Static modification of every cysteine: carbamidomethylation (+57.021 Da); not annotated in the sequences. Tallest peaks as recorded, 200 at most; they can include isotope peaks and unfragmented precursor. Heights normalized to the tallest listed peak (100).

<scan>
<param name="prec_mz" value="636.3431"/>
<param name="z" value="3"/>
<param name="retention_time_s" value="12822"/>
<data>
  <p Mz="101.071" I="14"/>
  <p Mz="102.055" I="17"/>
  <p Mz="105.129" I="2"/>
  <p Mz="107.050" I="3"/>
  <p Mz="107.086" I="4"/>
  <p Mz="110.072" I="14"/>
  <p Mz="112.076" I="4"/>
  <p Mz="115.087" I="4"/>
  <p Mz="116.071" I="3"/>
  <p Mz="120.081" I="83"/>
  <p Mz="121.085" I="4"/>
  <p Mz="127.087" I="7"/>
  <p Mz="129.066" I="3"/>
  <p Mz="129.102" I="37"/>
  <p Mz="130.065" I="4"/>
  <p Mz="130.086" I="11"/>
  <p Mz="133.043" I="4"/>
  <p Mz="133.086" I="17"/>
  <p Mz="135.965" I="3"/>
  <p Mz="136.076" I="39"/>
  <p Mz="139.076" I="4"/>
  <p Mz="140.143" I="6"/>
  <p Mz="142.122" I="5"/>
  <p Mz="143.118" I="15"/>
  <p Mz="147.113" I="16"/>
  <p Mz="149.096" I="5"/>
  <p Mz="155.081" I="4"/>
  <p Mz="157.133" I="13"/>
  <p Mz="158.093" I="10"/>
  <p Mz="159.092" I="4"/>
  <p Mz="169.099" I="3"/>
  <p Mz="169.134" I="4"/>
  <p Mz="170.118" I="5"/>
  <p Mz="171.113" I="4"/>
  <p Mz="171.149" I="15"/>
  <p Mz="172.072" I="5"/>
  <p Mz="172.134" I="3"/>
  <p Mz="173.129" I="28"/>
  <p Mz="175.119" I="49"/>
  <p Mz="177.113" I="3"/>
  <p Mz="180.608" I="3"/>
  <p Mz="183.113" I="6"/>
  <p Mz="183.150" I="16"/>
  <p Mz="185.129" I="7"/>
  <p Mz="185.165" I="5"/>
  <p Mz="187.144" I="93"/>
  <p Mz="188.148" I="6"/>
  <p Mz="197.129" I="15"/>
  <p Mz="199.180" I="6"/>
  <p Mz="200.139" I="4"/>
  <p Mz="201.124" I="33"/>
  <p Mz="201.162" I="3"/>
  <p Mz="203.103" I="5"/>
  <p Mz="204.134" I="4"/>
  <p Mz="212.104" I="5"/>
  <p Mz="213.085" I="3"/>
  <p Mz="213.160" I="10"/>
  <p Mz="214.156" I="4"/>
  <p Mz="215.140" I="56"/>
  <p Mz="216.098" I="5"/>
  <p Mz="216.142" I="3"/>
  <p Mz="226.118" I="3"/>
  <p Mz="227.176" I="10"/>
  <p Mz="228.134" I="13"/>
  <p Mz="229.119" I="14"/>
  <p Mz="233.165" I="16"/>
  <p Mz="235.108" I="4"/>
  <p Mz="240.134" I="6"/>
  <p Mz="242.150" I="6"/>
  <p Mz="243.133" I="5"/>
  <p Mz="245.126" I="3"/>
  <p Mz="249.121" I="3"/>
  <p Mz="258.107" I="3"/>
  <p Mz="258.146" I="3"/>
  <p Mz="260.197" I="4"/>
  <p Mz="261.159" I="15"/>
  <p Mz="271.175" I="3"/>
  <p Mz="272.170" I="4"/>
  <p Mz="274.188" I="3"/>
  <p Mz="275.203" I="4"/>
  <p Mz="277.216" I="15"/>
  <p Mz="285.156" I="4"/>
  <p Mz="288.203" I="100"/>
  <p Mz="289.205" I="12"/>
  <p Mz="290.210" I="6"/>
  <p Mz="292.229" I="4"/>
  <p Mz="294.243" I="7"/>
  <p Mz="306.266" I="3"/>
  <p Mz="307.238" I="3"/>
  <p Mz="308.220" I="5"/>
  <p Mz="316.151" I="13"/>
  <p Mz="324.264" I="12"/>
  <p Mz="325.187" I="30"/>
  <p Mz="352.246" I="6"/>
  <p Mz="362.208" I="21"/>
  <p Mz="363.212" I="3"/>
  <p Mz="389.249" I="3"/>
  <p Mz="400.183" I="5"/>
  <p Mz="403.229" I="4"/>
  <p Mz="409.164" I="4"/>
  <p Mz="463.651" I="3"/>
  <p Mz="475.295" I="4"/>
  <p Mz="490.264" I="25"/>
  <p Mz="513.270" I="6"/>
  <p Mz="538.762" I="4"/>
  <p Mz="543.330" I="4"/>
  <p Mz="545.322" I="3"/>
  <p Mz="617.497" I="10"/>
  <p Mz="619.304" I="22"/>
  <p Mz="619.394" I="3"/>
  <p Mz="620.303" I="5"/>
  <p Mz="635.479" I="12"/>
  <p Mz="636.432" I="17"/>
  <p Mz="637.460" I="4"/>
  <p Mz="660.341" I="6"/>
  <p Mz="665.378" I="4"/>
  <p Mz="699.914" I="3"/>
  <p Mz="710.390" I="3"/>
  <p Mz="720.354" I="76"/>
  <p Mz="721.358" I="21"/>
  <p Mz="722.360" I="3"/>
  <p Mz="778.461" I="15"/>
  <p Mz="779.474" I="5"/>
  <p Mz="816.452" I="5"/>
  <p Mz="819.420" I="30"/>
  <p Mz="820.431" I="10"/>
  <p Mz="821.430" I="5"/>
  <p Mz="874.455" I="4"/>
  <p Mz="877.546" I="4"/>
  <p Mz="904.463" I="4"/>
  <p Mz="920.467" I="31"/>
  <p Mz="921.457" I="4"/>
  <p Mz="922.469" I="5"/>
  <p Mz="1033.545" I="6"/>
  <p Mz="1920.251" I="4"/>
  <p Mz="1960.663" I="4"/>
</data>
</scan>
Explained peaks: 102.055: imm E; 120.081: imm F; 121.085: imm F isotope; 143.118: internal LG-CO; 158.093: y1-NH3; 171.113: internal LG; 172.072: internal GN; 173.129: internal TV-CO; 175.119: y1; 183.113: internal TV-H2O; 187.144: a2; 188.148: a2 isotope; 197.129: b2-H2O; 200.139: internal NL-CO; 201.124: internal TV; 215.140: b2; 216.142: b2 isotope; 228.134: internal NL; 229.119: internal LD; 233.165: internal LF-CO; 261.159: internal LF; 271.175: y2-NH3; 285.156: internal LGN; 288.203: y2; 289.205: y2 isotope; 316.151: internal SDL; 362.208: b3; 363.212: b3 isotope; 400.183: internal GNLD; 403.229: y3; 475.295: b4; 490.264: y4; 619.304: y5; 620.303: y5 isotope; 720.354: y6; 721.358: y6 isotope; 722.360: y6 2nd isotope; 819.420: y7; 820.431: y7 isotope; 821.430: y7 2nd isotope; 920.467: y8; 1033.545: y9
Peptide call: TLFLGNLDITVTESDLR
P(correct): 99%
Backbone bonds with an ion: 12 of 16 | From protein: RNA-binding protein 15 (RBM15, Q96T37) | Protein's organism: Homo sapiens | Precursor neutral mass: 1906.007 Da | Order taken from the database: T1-L2, G5-D8

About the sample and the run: Organism(s): Homo sapiens. Sample conditions: material: peripheral blood mononuclear cells; treatment: untreated control; extract: nuclear proteins; method: Q Exactive LC-MS/MS. Digestion enzyme: trypsin. Ions fragmented via HCD.